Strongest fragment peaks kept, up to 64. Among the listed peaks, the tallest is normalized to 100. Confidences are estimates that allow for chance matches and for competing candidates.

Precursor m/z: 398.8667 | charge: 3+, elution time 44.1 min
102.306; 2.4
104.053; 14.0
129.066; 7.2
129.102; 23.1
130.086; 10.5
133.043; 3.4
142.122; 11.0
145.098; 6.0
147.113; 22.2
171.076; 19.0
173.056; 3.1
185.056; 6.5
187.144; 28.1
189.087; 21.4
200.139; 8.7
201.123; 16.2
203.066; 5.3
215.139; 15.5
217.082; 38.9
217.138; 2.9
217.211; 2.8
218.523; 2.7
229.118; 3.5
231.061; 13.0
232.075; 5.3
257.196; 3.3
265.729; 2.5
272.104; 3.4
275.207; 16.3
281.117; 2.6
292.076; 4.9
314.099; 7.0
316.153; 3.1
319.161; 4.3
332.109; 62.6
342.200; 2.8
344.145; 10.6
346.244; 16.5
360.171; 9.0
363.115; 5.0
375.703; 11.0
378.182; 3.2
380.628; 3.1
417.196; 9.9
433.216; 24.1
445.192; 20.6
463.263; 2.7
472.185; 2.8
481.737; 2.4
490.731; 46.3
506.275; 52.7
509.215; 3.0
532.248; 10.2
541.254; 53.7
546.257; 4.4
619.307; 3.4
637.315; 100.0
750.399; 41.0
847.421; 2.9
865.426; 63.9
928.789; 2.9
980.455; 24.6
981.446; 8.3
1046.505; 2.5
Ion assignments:
| m/z | ion |
|---|---|
| 147.113 | y1 |
| 275.207 | y2 |
| 346.244 | y3 |
| 506.275 | y4 |
| 637.315 | y5 |
| 319.161 | y5++ |
| 750.399 | y6 |
| 375.703 | y6++ |
| 865.426 | y7 |
| 433.216 | y7++ |
| 980.455 | y8 |
| 490.731 | y8++ |
| 541.254 | y9++ |
| 215.139 | b2 |
| 445.192 | b4 |
| 129.102 | y1-H2O |
| 130.086 | y1-NH3 |
| 257.196 | y2-H2O |
| 847.421 | y7-H2O |
| 532.248 | y9-H2O++ |
| 187.144 | a2 |
| 417.196 | a4 |
| 189.087 | TD-CO internal |
| 200.139 | AK internal |
| 201.123 | DI-CO internal |
| 203.066 | DD-CO internal |
| 217.082 | TD internal |
| 229.118 | DI internal |
| 231.061 | DD internal |
| 232.075 | C(+57.02)A internal |
| 292.076 | MC(+57.02) internal |
| 314.099 | TDD-H2O internal |
| 332.109 | TDD internal |
| 344.145 | DDI internal |
| 360.171 | C(+57.02)AK internal |
| 363.115 | MC(+57.02)A internal |
| 104.053 | immonium M |
| 133.043 | immonium C(cam) |
Matches:
1. ITDDIMC(+57.02)AKK [0.99]
Formula: C49H87N13O17S2
Calculated monoisotopic mass: 1193.5784 Da
Mass error: -0.1 ppm
From protein: Alpha-lactalbumin (LALBA, P00709)
Observed mass: 1193.578 Da
Residues whose order the peaks leave open: none

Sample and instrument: The specimen is from Homo sapiens. The data were collected using HCD fragmentation.